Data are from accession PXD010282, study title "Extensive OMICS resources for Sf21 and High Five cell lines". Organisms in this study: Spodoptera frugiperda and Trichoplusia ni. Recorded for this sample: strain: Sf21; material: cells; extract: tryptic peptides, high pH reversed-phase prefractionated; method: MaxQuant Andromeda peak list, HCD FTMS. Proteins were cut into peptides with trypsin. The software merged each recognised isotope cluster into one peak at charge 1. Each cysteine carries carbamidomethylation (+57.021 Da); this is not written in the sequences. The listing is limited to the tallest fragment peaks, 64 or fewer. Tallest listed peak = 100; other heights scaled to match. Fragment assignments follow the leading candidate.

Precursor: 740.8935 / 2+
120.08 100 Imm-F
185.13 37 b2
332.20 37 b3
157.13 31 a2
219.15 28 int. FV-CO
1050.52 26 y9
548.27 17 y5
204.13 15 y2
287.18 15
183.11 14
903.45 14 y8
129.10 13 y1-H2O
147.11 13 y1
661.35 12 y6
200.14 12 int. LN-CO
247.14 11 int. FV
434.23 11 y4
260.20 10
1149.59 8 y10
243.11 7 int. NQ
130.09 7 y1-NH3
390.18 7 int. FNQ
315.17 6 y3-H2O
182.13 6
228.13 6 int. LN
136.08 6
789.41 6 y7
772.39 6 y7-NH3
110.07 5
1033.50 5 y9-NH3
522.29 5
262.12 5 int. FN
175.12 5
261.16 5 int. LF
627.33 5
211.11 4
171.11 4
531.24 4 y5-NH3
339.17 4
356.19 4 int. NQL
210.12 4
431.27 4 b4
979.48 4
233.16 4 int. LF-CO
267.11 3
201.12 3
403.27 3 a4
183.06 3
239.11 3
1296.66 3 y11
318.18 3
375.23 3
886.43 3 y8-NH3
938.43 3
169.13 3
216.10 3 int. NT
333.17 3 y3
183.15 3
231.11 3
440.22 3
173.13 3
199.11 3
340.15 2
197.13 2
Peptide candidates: {"ALFVFNQLNTEGK": 0.99}
Modifications: none
Chemical formula: C68H105N17O20
Monoisotopic mass: 1479.7722 Da
Bond coverage: 11 of 12
Observed mass: 1479.772 Da